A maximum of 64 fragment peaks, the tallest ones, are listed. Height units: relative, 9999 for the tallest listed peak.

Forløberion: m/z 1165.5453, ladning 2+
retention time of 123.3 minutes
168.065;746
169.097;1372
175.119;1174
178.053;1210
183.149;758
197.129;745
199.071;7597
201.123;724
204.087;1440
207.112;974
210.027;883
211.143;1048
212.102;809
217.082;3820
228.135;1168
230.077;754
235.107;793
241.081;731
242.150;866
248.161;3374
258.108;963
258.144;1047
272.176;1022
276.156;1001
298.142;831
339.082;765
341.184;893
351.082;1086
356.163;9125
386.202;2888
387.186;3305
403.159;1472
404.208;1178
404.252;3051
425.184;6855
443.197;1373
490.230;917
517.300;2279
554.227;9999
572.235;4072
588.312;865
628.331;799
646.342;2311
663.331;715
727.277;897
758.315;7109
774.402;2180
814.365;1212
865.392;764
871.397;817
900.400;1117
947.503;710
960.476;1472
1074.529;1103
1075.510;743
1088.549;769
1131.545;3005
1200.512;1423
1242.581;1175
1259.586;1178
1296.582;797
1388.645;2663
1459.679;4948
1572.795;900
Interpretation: C[Pyro-carbamidomethyl]IVSEWIAEQGNWQEIQEK
Probability: 70%
Assigned peaks:
m/z 199.071: int. SE-H2O
m/z 217.082: int. SE
m/z 242.150: int. IQ
m/z 258.108: int. EQ
m/z 258.144: y(2)-H2O
m/z 276.156: y(2)
m/z 356.163: b(3)
m/z 386.202: y(3)-H2O
m/z 387.186: y(3)-NH3
m/z 403.159: int. SEW
m/z 404.208: y(3)
m/z 425.184: b(4)-H2O
m/z 443.197: b(4)
m/z 517.300: y(4)
m/z 554.227: b(5)-H2O
m/z 572.235: b(5)
m/z 628.331: y(5)-H2O
m/z 646.342: y(5)
m/z 758.315: b(6)
m/z 774.402: y(6)
m/z 871.397: b(7)
m/z 960.476: y(7)
m/z 1074.529: y(8)
m/z 1131.545: y(9)
m/z 1242.581: y(10)-NH3
m/z 1259.586: y(10)
m/z 1388.645: y(11)
m/z 1459.679: y(12)
m/z 1572.795: y(13)

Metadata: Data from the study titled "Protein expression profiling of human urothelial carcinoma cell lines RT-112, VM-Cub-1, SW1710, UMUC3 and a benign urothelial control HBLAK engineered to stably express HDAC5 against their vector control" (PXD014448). The sample under study is from Homo sapiens. Sample conditions: strain: HBLAK; material: cultured cells; genotype: empty vector control; health: benign urothelial; medium: CnT-Prime epithelial culture medium. Digestion enzyme: trypsin. Fragmentation: HCD; instrument: Q Exactive.